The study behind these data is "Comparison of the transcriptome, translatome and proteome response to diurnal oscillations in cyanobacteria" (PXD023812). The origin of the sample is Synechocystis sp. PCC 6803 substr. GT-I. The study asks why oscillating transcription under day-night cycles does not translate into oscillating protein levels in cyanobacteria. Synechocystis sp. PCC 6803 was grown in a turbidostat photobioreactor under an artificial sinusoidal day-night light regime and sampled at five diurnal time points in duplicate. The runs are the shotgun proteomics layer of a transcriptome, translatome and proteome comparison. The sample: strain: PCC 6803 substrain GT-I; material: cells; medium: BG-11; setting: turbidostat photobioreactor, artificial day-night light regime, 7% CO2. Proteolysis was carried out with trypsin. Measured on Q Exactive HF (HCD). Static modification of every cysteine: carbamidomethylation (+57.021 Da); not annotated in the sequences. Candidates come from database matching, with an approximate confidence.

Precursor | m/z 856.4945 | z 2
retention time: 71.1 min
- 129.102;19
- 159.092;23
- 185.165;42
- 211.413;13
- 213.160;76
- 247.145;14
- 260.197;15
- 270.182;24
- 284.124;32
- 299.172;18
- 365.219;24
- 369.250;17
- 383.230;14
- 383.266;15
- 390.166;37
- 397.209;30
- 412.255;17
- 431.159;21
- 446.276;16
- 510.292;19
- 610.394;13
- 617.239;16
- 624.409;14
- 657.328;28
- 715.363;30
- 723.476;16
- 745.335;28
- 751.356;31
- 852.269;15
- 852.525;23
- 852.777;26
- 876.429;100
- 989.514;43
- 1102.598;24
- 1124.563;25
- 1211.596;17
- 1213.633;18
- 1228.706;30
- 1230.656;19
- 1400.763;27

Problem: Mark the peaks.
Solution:
| m/z | ion |
|---|---|
| 260.197 | y2 +KI |
| 446.276 | y3 +W |
| 876.429 | y7 |
| 989.514 | y8 +L |
| 1102.598 | y9 +I |
| 1230.656 | y10 +Q |
| 1400.763 | y12 +GL |
| 213.160 | b2 +VL |
| 369.250 | b4 +VG |
| 610.394 | b6 +LQ |
| 723.476 | b7 +I |
| 1213.633 | y10-NH3 |
| 185.165 | a2 |
| 270.182 | int. LVG |
| 299.172 | int. GLQ |
| 383.266 | int. LVGL |
| 412.255 | int. GLQI |
| 431.159 | int. PSMD |
| 617.239 | int. PSMDW |
| 745.335 | int. PSMDWK |
| 159.092 | immonium W |

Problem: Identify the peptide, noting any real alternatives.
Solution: VLVGLQILPSMDWKI
Estimated probability: 0.99